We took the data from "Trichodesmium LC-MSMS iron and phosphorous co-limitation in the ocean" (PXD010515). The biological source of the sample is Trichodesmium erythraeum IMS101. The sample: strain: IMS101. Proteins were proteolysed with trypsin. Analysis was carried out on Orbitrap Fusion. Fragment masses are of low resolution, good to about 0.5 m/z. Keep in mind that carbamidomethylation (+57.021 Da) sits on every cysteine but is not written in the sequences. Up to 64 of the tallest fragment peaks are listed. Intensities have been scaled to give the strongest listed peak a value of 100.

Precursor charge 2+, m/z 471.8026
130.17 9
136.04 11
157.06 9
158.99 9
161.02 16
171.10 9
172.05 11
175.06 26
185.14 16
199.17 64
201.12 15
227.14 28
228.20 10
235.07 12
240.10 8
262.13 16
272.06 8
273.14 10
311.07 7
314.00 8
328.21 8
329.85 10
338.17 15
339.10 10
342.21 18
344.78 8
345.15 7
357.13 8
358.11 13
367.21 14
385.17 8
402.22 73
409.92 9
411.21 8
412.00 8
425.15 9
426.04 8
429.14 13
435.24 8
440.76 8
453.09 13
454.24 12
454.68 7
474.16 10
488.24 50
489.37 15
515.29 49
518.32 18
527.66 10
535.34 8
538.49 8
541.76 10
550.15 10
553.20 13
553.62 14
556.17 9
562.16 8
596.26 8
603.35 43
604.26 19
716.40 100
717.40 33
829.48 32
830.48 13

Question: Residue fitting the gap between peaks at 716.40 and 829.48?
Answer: Delta = 113.08; match: leucine or isoleucine (L/I) (residue mass 113.08).

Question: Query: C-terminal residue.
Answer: The residue is arginine (R).

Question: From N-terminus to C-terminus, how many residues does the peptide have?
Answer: 8 residues in total.

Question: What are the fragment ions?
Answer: 175.06 is y1, 262.13 is y2, 488.24 is y4, 603.35 is y5, 716.40 is y6, 829.48 is y7, 227.14 is b2, 157.06 is y1-H2O, 357.13 is y3-H2O, 199.17 is a2, 489.37 is y4 13C, 604.26 is y5 13C, 717.40 is y6 13C, 830.48 is y7 13C

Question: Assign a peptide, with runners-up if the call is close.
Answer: ILLDLLSR
Confidence: firm
Other possibilities: none close

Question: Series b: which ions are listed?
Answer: b2.

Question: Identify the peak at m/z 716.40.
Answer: The ion at m/z 716.40 is y6, corresponding to the last 6 residues (LDLLSR), charge 1+.